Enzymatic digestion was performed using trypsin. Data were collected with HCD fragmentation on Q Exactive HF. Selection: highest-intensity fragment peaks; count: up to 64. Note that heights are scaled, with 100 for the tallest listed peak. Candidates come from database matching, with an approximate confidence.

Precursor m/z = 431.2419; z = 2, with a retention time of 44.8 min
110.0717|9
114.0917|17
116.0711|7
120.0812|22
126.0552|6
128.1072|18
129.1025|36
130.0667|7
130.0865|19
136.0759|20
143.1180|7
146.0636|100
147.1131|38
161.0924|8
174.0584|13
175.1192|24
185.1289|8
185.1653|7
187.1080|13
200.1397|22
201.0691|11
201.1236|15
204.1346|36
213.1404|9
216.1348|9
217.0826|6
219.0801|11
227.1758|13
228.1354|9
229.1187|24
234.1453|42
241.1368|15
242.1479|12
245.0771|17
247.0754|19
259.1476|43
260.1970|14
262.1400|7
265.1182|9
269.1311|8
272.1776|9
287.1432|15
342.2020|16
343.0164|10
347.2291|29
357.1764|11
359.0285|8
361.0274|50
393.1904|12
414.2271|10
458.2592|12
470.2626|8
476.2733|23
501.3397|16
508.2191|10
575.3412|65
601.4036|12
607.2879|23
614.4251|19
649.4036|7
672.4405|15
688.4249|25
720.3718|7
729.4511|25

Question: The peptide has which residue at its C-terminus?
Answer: Lysine, symbol K.

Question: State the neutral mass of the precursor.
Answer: 860.469 Da, which is the difference m/z − 1.00728 multiplied by 2.

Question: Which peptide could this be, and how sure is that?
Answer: [Acetyl]-MLVELSK (90%)

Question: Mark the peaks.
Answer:
146.0636: a1+
575.3412: y5+
259.1476: a2+
234.1453: y2+
147.1131: y1+
129.1025: y1-H2O+
347.2291: y3+
688.4249: y6+
476.2733: y4+
130.0865: y1-NH3+
342.2020: int(LVE)
287.1432: b2+
174.0584: b1+
458.2592: y4-H2O+
216.1348: y2-H2O+
269.1311: b2-H2O+

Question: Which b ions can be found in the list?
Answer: b1 and b2.

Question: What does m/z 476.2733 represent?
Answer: The signal at m/z 476.2733 corresponds to y4+, namely the last 4 residues (ELSK), charge 1+.

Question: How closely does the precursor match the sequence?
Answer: The calculated value is m/z 431.2411, and the resulting error is +1.7 ppm.